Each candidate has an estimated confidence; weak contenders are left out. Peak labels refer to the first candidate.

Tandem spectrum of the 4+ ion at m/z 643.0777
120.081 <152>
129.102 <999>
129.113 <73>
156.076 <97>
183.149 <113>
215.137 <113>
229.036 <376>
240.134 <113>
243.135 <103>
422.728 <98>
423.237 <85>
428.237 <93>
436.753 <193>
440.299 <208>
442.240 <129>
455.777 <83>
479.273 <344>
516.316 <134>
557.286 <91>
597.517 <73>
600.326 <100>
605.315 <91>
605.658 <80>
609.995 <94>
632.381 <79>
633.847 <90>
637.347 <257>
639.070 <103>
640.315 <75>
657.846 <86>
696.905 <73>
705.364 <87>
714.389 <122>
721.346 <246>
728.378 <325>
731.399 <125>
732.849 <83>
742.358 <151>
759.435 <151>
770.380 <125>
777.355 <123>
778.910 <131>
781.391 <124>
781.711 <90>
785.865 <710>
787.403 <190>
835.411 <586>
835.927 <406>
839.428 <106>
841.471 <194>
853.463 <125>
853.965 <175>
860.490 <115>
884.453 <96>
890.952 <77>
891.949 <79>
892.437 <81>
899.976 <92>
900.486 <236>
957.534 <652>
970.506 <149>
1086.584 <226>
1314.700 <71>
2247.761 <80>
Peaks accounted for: 120.081 [immonium F], 129.113 [immonium R], 442.240 [b8-NH3²⁺], 600.326 [b11²⁺], 721.346 [y13²⁺], 770.380 [b7-NH3], 777.355 [y14-NH3²⁺], 781.391 [y21³⁺], 785.865 [y14²⁺], 787.403 [b7], 835.411 [y15²⁺], 891.949 [y16²⁺], 900.486 [b8]
Proposed peptides:
1. KVKEGMNIVEAMERFGSRN[Deamidated]GKTS (75%)
2. none of these (25%)
Observed mass: 2568.282 Da

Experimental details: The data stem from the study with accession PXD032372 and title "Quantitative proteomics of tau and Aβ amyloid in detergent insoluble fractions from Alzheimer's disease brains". Species of origin: Homo sapiens. Proteins were subjected to digestion with Lys-N. Spectra were acquired by HCD fragmentation; the instrument was Orbitrap Eclipse.